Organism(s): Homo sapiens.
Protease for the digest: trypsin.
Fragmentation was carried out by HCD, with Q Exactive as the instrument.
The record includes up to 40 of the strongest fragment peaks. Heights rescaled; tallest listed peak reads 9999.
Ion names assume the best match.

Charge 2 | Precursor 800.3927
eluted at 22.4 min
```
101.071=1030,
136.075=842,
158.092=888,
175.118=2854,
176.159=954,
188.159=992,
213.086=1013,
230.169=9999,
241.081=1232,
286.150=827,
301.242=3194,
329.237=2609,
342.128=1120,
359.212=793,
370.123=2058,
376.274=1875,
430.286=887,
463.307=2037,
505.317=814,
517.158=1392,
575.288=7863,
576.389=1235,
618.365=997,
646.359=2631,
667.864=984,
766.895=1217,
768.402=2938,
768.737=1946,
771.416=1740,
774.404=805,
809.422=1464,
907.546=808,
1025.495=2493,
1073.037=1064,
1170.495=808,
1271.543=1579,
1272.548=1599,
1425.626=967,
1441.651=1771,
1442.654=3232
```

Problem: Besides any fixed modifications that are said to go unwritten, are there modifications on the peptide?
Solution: Yes, the peptide is modified: a TMT 6/10/11-plex tag on the N-terminus.

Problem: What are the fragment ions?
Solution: 175.118 y1 +R | 575.288 y5 | 1170.495 y10 | 1271.543 y11 +T | 329.237 b1 +[TMT6plex]-V | 430.286 b2 +T | 646.359 b4 +SE | 809.422 b5 +Y | 1025.495 b7 +TD | 158.092 y1-NH3 | 286.150 y2-NH3 | 301.242 a1 | 618.365 a4 | 101.071 immonium Q | 136.075 immonium Y | 230.169 whole tag | 1272.548 y11+i

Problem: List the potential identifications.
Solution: [TMT6plex]-VTSEYTDGSQQR - secure, 99%